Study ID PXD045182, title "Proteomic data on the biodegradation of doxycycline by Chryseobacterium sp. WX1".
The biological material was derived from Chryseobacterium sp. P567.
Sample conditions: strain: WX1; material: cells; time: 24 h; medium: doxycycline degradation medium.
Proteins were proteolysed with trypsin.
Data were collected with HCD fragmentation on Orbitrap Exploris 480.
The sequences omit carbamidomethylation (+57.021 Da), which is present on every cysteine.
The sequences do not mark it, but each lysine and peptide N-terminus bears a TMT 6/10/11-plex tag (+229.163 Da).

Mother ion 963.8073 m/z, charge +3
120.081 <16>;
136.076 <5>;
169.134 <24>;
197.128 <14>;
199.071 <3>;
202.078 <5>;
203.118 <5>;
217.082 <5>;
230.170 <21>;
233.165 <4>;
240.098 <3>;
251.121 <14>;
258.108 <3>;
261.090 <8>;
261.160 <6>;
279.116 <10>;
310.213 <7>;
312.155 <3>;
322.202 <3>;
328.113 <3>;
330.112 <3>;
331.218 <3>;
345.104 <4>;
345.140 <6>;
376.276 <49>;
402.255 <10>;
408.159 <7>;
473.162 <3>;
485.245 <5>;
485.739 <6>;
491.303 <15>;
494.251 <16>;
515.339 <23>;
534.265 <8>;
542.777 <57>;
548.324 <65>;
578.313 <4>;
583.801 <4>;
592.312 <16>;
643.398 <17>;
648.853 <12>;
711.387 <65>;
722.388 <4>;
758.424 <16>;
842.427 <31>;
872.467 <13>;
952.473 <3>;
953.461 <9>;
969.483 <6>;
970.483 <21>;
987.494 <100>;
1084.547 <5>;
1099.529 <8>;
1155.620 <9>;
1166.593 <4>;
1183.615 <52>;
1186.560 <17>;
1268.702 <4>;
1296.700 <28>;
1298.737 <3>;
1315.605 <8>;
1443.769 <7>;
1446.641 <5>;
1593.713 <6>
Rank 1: TAIQDNDPVIFMESEQMYGDK
Est. probability: 99%
PTMs: only the fixed ones | Molecular formula: C120[13C]8H199N27[15N]2O42S2 | Calculated mass: 2888.3978 Da | Mass error: +0.8 ppm | Explained intensity: 83% | Cleavages seen: 20 of 20 | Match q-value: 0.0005 | Order not fixed by the main ion series: none
Peak annotations: 376.28 -> y(1), 491.30 -> y(2), 548.32 -> y(3), 711.39 -> y(4), 842.43 -> y(5), 970.48 -> y(6), 1099.53 -> y(7), 1186.56 -> y(8), 1315.61 -> y(9), 1446.64 -> y(10), 1593.71 -> y(11), 331.22 -> b(1), 402.26 -> b(2), 515.34 -> b(3), 643.40 -> b(4), 758.42 -> b(5), 872.47 -> b(6), 987.49 -> b(7), 1084.55 -> b(8), 1183.62 -> b(9), 1296.70 -> b(10), 1443.77 -> b(11), 952.47 -> y(6)-18, 953.46 -> y(6)-17, 969.48 -> b(7)-18, 1166.59 -> b(9)-17, 1155.62 -> a(9), 1268.70 -> a(10), 169.13 -> int PV-28, 197.13 -> int PV, 199.07 -> int ES-18, 217.08 -> int ES, 233.17 -> int IF-28, 240.10 -> int EQ-18, 251.12 -> int FM-28, 258.11 -> int EQ, 261.09 -> int ME, 261.16 -> int IF, 279.12 -> int FM, 310.21 -> int PVI, 312.16 -> int DPV, 345.10 -> int DND, 345.14 -> int SEQ, 408.16 -> int FME, 473.16 -> int QDND, 120.08 -> imm(F), 136.08 -> imm(Y), 230.17 -> intact tag